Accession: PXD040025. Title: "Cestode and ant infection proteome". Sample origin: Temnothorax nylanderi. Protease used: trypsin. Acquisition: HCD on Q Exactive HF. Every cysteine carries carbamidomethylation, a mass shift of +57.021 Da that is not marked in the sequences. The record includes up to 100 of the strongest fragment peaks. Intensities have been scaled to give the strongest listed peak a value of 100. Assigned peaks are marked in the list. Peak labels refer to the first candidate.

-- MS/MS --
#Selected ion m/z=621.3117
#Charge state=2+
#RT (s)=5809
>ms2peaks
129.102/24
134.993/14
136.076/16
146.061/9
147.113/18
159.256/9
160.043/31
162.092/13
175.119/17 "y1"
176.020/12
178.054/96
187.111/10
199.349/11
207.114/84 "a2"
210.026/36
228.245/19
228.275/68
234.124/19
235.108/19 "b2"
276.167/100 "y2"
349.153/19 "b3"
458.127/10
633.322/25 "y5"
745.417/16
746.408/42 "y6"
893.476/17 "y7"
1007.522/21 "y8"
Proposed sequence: SFNFLELN(deam)TR (prob. 0.99)
Mods: deamidation on N8 | Calculated mass: 1240.6088 Da | Mass error: +0.0 ppm | Bond coverage: 6 of 9 | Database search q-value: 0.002 | Neutral mass: 1240.609 Da | Residues whose order the peaks leave open: S1-F2, E6-N8